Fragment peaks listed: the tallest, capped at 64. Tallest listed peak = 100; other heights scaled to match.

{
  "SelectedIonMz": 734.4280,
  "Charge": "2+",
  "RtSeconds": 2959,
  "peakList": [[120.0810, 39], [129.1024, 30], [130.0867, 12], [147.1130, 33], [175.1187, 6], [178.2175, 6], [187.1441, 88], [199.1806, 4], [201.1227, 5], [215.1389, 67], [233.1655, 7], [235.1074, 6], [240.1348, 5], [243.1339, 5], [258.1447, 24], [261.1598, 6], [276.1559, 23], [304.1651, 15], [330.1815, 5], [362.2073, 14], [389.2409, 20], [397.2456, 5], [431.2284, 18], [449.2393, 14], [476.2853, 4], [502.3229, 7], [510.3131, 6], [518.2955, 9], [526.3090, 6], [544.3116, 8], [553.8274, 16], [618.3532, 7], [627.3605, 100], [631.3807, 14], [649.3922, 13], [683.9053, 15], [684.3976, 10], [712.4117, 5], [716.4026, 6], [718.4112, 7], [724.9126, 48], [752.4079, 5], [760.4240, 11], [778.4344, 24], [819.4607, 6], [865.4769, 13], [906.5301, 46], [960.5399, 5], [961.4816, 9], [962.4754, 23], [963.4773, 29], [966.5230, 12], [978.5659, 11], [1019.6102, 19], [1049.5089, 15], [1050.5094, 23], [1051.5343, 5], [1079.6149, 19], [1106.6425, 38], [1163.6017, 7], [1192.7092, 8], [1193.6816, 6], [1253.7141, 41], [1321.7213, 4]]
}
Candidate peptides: {"TLFSIKEFILEK": 0.99}
PTMs: none; Share of listed intensity explained: 75%; Cleavages seen: 11 of 11; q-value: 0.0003; Measured neutral mass: 1466.841 Da; Specificity: one end was not made by the enzyme
Matched peaks:
mz,ion
120.0810,Imm-F
129.1024,y1-H2O
130.0867,y1-NH3
147.1130,y1
187.1441,a2
201.1227,int SI
215.1389,b2
233.1655,int LF-CO
235.1074,int FS
243.1339,int LE
258.1447,y2-H2O
261.1598,int LF
276.1559,y2
362.2073,b3
389.2409,y3
431.2284,b4-H2O
449.2393,b4
476.2853,int FSIK
502.3229,y4
510.3131,y8++
518.2955,int IKEF
544.3116,b5-H2O
553.8274,y9++
618.3532,y10-H2O++
627.3605,y10++
631.3807,y5-H2O
649.3922,y5
683.9053,y11++
684.3976,y11++ isotope
760.4240,y6-H2O
778.4344,y6
819.4607,b7
906.5301,y7
966.5230,b8
1019.6102,y8
1079.6149,b9
1106.6425,y9
1253.7141,y10

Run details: Recorded for this sample: run type: standard; material: synthetic tryptic peptide pool. Instrument = Orbitrap Fusion ETD; fragmentation = HCD. Source: synthetic peptides.